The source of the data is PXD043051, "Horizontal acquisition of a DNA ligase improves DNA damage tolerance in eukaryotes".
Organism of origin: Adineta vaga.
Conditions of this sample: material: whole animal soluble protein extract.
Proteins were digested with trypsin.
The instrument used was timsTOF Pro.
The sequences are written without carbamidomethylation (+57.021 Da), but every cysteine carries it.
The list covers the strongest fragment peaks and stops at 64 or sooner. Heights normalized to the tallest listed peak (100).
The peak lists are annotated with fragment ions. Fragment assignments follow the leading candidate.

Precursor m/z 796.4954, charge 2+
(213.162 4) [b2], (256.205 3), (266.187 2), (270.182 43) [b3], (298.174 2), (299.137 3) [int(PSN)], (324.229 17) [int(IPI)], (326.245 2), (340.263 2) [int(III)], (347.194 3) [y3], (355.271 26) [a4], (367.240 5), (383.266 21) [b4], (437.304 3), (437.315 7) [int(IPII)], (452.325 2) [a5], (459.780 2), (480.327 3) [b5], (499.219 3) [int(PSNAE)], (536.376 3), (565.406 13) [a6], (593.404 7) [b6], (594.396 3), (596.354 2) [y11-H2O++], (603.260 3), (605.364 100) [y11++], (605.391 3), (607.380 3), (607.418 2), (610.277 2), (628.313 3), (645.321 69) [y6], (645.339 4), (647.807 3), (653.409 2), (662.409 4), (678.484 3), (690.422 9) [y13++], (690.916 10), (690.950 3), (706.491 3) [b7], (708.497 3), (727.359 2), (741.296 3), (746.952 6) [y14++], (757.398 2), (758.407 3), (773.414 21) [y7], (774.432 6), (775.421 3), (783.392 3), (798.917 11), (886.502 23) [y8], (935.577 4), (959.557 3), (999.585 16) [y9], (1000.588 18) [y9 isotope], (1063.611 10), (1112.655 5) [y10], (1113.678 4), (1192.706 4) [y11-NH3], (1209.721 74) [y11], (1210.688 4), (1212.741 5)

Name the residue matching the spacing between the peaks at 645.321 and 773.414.
The residue mass of lysine (K) is 128.095, which matches the gap of 128.093.

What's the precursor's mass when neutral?
The value is 1590.976 Da, the product of (m/z − 1.00728) and 2.

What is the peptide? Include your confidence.
VLGIPIIIKPSNAEK - very strong, 99%

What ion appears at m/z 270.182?
Ion: b3. m/z: 270.182. Corresponds to the first 3 residues (VLG), charge 1+.

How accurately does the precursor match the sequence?
theoretical_mz=796.4927; error=+3.4 ppm.

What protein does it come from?
RRM domain-containing protein (XAT740_LOCUS26353, A0A815AA68, Adineta ricciae), residues 231 to 245 (not unique: other genes encoding it, 2).

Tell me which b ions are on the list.
b2, b3, b4, b5, b6 and b7.